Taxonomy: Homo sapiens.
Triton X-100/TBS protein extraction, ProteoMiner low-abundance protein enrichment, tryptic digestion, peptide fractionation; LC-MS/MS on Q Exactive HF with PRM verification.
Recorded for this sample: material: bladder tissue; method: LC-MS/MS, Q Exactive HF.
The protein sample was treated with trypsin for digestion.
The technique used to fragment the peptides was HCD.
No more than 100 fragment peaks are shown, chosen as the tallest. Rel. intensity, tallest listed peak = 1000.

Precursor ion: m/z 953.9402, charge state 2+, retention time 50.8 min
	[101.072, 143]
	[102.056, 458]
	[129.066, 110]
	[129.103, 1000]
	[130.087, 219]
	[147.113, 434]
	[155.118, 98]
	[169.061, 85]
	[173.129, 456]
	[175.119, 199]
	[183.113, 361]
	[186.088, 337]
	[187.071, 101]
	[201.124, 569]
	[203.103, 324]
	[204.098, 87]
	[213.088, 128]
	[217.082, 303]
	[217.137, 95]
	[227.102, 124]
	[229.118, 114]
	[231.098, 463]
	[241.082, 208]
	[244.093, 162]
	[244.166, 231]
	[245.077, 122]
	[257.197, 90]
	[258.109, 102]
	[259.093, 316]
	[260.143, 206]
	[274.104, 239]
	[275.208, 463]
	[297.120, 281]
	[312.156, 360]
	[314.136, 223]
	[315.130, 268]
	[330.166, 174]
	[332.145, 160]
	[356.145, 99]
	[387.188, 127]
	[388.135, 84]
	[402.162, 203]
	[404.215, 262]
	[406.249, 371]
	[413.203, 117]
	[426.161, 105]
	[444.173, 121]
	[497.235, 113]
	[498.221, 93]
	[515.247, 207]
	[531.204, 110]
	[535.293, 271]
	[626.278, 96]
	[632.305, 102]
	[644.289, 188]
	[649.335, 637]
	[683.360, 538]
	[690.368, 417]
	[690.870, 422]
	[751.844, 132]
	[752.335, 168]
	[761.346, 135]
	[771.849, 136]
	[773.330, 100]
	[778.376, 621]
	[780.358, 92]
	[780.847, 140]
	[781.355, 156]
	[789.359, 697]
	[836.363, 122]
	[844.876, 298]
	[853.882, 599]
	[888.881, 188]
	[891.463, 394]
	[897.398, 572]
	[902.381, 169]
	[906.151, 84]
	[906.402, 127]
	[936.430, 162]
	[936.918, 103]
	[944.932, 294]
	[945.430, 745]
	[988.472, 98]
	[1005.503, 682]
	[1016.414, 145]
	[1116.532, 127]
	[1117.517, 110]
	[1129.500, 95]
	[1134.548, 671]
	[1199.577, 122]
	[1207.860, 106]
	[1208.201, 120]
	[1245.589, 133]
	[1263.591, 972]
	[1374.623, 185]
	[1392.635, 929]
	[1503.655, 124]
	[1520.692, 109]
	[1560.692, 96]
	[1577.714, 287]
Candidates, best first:
- LSEGQEEENLENEMKK, almost certain
Monoisotopic mass: 1905.8626 Da; Precursor error: +1.7 ppm; Explained intensity: 80%; Source protein: Rab GTPase-binding effector protein 1 (RABEP1, Q15276); Position in protein: 161-176; Protein's organism: Homo sapiens
Fragment matches:
147.113,y1
275.208,y2
406.249,y3
535.293,y4
649.335,y5
778.376,y6
891.463,y7
1005.503,y8
1134.548,y9
1263.591,y10
632.305,y10²⁺
1392.635,y11
1520.692,y12
1577.714,y13
789.359,y13²⁺
853.882,y14²⁺
897.398,y15²⁺
201.124,b2
330.166,b3
387.188,b4
515.247,b5
644.289,b6
773.330,b7
902.381,b8
1016.414,b9
1129.500,b10
129.103,y1-H2O
130.087,y1-NH3
257.197,y2-H2O
761.346,y6-NH3
988.472,y8-NH3
1116.532,y9-H2O
1117.517,y9-NH3
1245.589,y10-H2O
1374.623,y11-H2O
1503.655,y12-NH3
751.844,y12-H2O²⁺
752.335,y12-NH3²⁺
1560.692,y13-NH3
780.358,y13-H2O²⁺
780.847,y13-NH3²⁺
844.876,y14-H2O²⁺
888.881,y15-NH3²⁺
183.113,b2-H2O
312.156,b3-H2O
497.235,b5-H2O
498.221,b5-NH3
626.278,b6-H2O
173.129,a2
944.932,prec-H2O²⁺
945.430,prec-NH3²⁺
169.061,internal EG-H2O
186.088,internal GQ
187.071,internal EG
217.082,internal SE
231.098,internal EE-CO
241.082,internal EE-H2O
244.093,internal EN
258.109,internal QE
259.093,internal EE
260.143,internal MK
274.104,internal SEG
297.120,internal EGQ-H2O
315.130,internal EGQ
388.135,internal EEE
402.162,internal SEGQ
444.173,internal EGQE
101.072,immonium Q
102.056,immonium E
781.355,y13-NH3²⁺ M+1